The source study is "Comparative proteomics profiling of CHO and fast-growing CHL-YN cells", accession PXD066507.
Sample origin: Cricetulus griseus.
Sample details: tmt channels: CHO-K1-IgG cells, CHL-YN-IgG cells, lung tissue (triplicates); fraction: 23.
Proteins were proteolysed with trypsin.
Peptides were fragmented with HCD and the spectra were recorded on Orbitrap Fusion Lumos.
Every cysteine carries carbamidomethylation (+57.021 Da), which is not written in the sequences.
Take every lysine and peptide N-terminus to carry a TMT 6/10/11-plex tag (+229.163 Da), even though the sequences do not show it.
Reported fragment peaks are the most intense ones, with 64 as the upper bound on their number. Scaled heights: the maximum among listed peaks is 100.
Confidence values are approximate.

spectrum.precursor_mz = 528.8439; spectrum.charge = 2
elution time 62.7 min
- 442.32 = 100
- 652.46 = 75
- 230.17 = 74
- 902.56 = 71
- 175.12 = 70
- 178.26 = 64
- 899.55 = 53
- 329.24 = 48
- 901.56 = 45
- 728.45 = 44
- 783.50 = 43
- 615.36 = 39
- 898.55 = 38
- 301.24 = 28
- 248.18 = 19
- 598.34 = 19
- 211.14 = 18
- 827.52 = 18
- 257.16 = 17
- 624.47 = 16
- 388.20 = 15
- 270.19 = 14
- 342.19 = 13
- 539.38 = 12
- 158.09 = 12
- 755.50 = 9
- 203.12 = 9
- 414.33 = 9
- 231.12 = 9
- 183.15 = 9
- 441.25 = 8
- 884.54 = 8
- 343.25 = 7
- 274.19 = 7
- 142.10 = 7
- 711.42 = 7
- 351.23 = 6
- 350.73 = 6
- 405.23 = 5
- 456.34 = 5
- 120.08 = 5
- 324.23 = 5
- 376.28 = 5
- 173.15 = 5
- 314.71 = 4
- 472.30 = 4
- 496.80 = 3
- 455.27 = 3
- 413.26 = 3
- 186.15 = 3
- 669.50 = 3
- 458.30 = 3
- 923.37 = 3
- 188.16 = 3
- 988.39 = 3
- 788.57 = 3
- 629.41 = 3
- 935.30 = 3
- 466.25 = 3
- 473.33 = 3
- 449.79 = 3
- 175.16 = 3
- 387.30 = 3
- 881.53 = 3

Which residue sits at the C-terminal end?
Arginine (R)

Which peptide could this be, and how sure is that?
VLPIMVR, 99%

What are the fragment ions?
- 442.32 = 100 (b2)
- 652.46 = 75 (b4)
- 230.17 = 74 (whole tag)
- 902.56 = 71 (n/a)
- 175.12 = 70 (y1)
- 178.26 = 64 (n/a)
- 899.55 = 53 (n/a)
- 329.24 = 48 (b1)
- 901.56 = 45 (n/a)
- 728.45 = 44 (y6)
- 783.50 = 43 (b5)
- 615.36 = 39 (y5)
- 898.55 = 38 (n/a)
- 301.24 = 28 (a1)
- 248.18 = 19 (n/a)
- 598.34 = 19 (y5-NH3)
- 211.14 = 18 (internal-LP)
- 827.52 = 18 (n/a)
- 257.16 = 17 (y2-NH3)
- 624.47 = 16 (a4)
- 388.20 = 15 (y3-NH3)
- 270.19 = 14 (n/a)
- 342.19 = 13 (internal-PIM)
- 539.38 = 12 (b3)
- 158.09 = 12 (y1-NH3)
- 755.50 = 9 (a5)
- 203.12 = 9 (internal-MV-CO)
- 414.33 = 9 (a2)
- 231.12 = 9 (internal-MV)
- 183.15 = 9 (internal-LP-CO)
- 441.25 = 8 (internal-PIMV)
- 884.54 = 8 (n/a)
- 343.25 = 7 (n/a)
- 274.19 = 7 (y2)
- 142.10 = 7 (n/a)
- 711.42 = 7 (y6-NH3)
- 351.23 = 6 (n/a)
- 350.73 = 6 (n/a)
- 405.23 = 5 (y3)
- 456.34 = 5 (n/a)
- 120.08 = 5 (n/a)
- 324.23 = 5 (internal-LPI)
- 376.28 = 5 (n/a)
- 173.15 = 5 (n/a)
- 314.71 = 4 (n/a)
- 472.30 = 4 (n/a)
- 496.80 = 3 (n/a)
- 455.27 = 3 (internal-LPIM)
- 413.26 = 3 (n/a)
- 186.15 = 3 (n/a)
- 669.50 = 3 (n/a)
- 458.30 = 3 (n/a)
- 923.37 = 3 (n/a)
- 188.16 = 3 (n/a)
- 988.39 = 3 (n/a)
- 788.57 = 3 (n/a)
- 629.41 = 3 (n/a)
- 935.30 = 3 (n/a)
- 466.25 = 3 (n/a)
- 473.33 = 3 (n/a)
- 449.79 = 3 (n/a)
- 175.16 = 3 (n/a)
- 387.30 = 3 (n/a)
- 881.53 = 3 (n/a)

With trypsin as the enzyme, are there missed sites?
There are none.

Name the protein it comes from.
Ral GTPase-activating protein subunit alpha-1 isoform X8 (Ralgapa1, A0A9J7H1S6), residues 2469 to 2475 (other genes whose proteins hold it: 2).

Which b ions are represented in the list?
b1, b2, b3, b4 and b5.

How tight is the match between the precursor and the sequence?
m/z calculated: 528.8437. Resulting error: +0.4 ppm.